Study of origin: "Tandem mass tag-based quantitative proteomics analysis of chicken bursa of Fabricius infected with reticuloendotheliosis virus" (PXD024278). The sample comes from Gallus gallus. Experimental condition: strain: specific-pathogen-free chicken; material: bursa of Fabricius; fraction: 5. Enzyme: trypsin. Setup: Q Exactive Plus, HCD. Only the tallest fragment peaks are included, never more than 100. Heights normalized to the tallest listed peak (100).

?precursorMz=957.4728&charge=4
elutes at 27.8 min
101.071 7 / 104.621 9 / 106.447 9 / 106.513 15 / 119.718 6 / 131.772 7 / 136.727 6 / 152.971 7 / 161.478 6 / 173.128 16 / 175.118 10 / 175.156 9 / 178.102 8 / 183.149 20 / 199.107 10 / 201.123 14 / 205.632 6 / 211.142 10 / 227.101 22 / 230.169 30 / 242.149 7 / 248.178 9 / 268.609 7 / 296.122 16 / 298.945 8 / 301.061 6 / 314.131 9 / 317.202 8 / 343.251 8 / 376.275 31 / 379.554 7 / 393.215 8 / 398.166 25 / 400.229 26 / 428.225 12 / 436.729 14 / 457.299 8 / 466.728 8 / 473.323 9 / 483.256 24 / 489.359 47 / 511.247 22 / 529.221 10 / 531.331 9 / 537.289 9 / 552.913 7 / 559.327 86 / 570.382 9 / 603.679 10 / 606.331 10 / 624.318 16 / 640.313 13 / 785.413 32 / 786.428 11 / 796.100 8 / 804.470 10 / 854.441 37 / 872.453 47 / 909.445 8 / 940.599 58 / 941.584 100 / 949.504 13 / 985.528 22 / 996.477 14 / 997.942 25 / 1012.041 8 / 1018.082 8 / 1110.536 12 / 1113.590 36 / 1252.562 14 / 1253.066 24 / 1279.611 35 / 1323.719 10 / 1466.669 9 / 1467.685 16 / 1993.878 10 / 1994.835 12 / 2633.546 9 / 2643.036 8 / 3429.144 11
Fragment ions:
101.071 → immonium Q
175.118 → y1
230.169 → whole tag
296.122 → PES-H2O internal
314.131 → PES internal
317.202 → b1
398.166 → PEGN internal
400.229 → y3
511.247 → PEGNL internal
529.221 → PSAASD internal
531.331 → a3
537.289 → y4
559.327 → b3
624.318 → y5
640.313 → y11 2+
785.413 → b5
854.441 → b6-H2O
872.453 → b6
909.445 → y8
985.528 → b7
996.477 → y9
1113.590 → b8
1252.562 → y24 2+
1253.066 → y24 2+ 13C
1279.611 → y11
1323.719 → b10
1993.878 → y19
Peptide candidates: {"[TMT6plex]-SLEPESLQPLPEGNLPSAASDGEPWSGEVSHPQR": 0.90}
PTMs: a TMT 6/10/11-plex tag on the N-terminus | Chemical formula: C163[13C]4H257N44[15N]O58 | Monoisotopic mass: 3825.8649 Da | Precursor error: -0.7 ppm | Protein's organism: Gallus gallus | Stretches of unproven order: L2-E3, P4-E5, P9-L10, P11-L15, P16-E23, P24-W25, G27-V29, P32-Q33